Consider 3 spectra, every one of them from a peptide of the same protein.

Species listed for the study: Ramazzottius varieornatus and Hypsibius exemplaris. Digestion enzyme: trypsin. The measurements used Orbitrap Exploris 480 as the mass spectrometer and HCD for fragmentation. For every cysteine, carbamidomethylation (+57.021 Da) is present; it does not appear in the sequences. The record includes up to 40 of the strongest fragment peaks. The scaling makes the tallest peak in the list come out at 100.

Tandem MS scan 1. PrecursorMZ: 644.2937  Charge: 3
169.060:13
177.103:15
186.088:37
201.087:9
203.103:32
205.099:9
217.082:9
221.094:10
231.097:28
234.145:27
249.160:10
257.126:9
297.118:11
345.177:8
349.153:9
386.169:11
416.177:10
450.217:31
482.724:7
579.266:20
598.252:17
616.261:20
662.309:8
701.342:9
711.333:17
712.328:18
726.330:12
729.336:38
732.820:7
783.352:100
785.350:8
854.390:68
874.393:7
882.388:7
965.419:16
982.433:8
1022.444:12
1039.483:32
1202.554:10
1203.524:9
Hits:
#1 TEGQAELYGQAGFESESK | 99%
Labelled peaks:
  783.352 y7
  854.390 y8
  729.336 b7
  186.088 internal-GQ
  203.103 a2
  1039.483 y10
  450.217 y4
  231.097 b2
  234.145 y2
  579.266 y5
  616.261 b6
  712.328 b7-NH3
  598.252 b6-H2O
  711.333 b7-H2O
  965.419 y9-NH3
  177.103 internal-GF-CO
  1022.444 y10-NH3
  726.330 y6
  386.169 internal-EGQA
  1202.554 y11
  221.094 internal-YG
  416.177 b4
  701.342 a7
  257.126 internal-GQA
  349.153 internal-YGQ
  205.099 internal-GF
  201.087 internal-AE
  217.082 internal-ES
  982.433 y9
  345.177 y3-H2O
  482.724 y9-H2O(2+)
  874.393 b8-H2O

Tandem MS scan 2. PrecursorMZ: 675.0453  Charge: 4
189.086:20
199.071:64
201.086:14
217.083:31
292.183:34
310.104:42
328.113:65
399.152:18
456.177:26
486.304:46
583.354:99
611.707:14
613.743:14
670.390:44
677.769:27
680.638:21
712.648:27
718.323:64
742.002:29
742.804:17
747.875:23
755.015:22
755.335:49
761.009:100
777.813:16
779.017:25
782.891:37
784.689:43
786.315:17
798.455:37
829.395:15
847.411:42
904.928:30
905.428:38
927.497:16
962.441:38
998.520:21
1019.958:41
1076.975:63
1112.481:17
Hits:
#1 ESEAGANDDDEASRHDAEQSPPLTR | 99%
Labelled peaks:
  761.009 y21(3+)
  583.354 y5
  328.113 b3-H2O
  718.323 y19(3+)
  199.071 b2-H2O
  1076.975 y19(2+)
  486.304 y4
  670.390 y6
  784.689 y22(3+)
  847.411 y15(2+)
  1019.958 y18(2+)
  962.441 y17(2+)
  905.428 y16(2+)+i
  782.891 y14(2+)
  798.455 y7
  292.183 y5(2+)
  217.083 b2
  904.928 y16(2+)
  742.002 y20(3+)
  456.177 b5-H2O
  998.520 y9
  189.086 a2
  399.152 b4-H2O
  1112.481 y20(2+)
  927.497 y8
  201.086 internal-EA

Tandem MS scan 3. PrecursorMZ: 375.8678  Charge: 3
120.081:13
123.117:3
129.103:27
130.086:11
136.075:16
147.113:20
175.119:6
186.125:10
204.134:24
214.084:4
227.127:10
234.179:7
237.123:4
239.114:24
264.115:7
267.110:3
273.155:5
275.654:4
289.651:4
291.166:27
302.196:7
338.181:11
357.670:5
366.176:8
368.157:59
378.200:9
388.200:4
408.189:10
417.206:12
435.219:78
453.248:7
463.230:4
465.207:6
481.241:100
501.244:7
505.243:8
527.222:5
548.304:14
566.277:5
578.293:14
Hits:
#1 THELPLGSSGK | 99%
Labelled peaks:
  481.241 b4
  435.219 y5
  368.157 b3
  291.166 y3
  129.103 y1-H2O
  239.114 b2
  204.134 y2
  147.113 y1
  548.304 y6
  578.293 b5
  417.206 y5-H2O
  130.086 y1-NH3
  186.125 y2-H2O
  378.200 y4
  453.248 a4
  273.155 y3-H2O
  463.230 b4-H2O
  289.651 b5(2+)
  267.110 internal-HE

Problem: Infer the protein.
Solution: Nidogen-1 (RvY_07242-1, A0A1D1V1E2, Ramazzottius varieornatus).

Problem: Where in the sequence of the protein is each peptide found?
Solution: TEGQAELYGQAGFESESK (202-219), ESEAGANDDDEASRHDAEQSPPLTR (266-290), THELPLGSSGK (1084-1094).

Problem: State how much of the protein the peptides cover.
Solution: 54 of 1146 residues; coverage 5%.